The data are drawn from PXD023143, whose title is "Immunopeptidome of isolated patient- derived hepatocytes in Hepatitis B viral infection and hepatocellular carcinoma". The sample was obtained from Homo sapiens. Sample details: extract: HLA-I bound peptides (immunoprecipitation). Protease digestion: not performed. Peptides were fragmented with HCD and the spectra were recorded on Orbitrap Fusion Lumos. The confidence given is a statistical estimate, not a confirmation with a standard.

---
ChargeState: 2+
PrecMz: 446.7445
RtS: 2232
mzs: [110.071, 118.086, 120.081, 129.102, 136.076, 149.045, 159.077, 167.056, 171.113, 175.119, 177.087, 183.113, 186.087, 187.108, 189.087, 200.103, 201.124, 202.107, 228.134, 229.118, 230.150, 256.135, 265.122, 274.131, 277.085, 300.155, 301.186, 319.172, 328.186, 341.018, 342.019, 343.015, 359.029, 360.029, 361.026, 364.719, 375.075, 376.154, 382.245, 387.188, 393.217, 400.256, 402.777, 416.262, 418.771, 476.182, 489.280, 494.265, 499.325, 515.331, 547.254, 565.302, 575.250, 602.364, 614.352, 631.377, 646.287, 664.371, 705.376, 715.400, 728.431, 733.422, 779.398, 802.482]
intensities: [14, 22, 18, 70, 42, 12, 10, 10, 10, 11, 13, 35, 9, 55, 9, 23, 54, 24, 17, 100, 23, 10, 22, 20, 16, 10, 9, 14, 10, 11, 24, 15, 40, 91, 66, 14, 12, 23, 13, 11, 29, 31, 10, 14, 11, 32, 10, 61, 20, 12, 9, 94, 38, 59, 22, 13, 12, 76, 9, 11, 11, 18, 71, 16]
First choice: IDVATKVM[+15.9949]
Match probability: 99%
PTMs: oxidation on M8 | Formula: C38H69N9O13S | Monoisotopic mass: 891.4736 Da | Mass error: +1.0 ppm | Cleavages seen: 6 of 7 | Source protein: Carbamoyl-phosphate synthase [ammonia], mitochondrial (CPS1, P31327) | Position in protein: 1276-1283 | Organism: Homo sapiens | Residues whose order the peaks leave open: V7-M8
Identified fragments: a2 (201.124), b2 (229.118), y2 (265.122), internal ATK (301.186), b3 (328.186), internal DVAT (387.188), y3 (393.217), internal VATK (400.256), y4 (494.265), y5 (565.302), y6 (664.371), y7-64 (715.400), y7 (779.398)
Probably co-isolated: DTKGHSLSVQRL, charge 3, m/z 447.58; its peaks: y3 (416.262), y4 (515.331), y5 (602.364), y7 (802.482)